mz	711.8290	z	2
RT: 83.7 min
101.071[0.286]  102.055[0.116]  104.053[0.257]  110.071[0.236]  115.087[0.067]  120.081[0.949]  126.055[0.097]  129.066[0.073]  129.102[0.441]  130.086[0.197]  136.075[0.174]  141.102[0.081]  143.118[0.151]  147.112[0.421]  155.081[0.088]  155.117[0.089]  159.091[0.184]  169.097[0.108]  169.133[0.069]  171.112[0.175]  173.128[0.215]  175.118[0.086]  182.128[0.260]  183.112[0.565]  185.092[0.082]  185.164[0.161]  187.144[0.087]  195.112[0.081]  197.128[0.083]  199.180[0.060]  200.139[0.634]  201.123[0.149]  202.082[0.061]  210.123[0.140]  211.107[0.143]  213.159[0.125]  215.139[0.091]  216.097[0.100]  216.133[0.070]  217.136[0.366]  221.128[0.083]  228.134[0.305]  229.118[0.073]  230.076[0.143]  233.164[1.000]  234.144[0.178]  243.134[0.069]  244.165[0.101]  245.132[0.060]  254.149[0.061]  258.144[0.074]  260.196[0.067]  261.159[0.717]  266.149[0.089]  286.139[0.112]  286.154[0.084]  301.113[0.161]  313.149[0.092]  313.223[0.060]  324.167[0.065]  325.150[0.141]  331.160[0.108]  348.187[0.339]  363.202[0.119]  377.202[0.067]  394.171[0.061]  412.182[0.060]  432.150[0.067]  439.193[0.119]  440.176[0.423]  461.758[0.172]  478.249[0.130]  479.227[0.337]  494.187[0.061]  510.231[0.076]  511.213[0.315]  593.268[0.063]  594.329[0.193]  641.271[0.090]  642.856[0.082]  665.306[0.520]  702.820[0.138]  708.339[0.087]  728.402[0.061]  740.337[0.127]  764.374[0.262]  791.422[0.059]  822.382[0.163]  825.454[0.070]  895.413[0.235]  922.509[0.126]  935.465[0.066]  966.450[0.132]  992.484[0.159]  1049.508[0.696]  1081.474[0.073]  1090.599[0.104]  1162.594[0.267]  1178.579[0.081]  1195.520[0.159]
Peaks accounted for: 101.071 is a1, 104.053 is Imm-M, 129.102 is y1-H2O, 130.086 is y1-NH3, 147.112 is y1, 159.091 is Imm-W, 200.139 is a2, 210.123 is b2-H2O, 211.107 is b2-NH3, 216.133 is y2-H2O, 228.134 is b2, 234.144 is y2, 301.113 is NDA internal, 324.167 is b3-H2O, 325.150 is b3-NH3, 331.160 is y3-NH3, 348.187 is y3, 432.150 is NDAM internal, 439.193 is b4-H2O, 440.176 is b4-NH3, 479.227 is y4, 510.231 is b5-H2O, 511.213 is b5-NH3, 641.271 is b6-H2O, 665.306 is y5, 702.820 is p-H2O++, 740.337 is b7-H2O, 764.374 is y6, 895.413 is y7, 966.450 is y8, 1081.474 is y9, 1195.520 is y10
Top hit: QVNDAMVWMNSK
Confidence: high, 99%
Formula: C60H95N17O19S2; Calculated monoisotopic mass: 1421.6432 Da; Precursor mass error: +0.2 ppm; Matched intensity: 40%; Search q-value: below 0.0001; Protein: Heat shock protein 4a (HSPA4, A0A671TS18); Position in protein: 736-747

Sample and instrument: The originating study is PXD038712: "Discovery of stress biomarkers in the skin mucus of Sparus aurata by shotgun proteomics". The specimen is from Sparus aurata. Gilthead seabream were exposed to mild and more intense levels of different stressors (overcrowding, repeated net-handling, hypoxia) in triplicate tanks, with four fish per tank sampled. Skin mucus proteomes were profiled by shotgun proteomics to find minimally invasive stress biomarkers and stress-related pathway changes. Experimental condition: material: skin mucus; treatment: hypoxia. Peptides were produced with trypsin as the protease. The mass spectrometer used for acquisition was Q Exactive.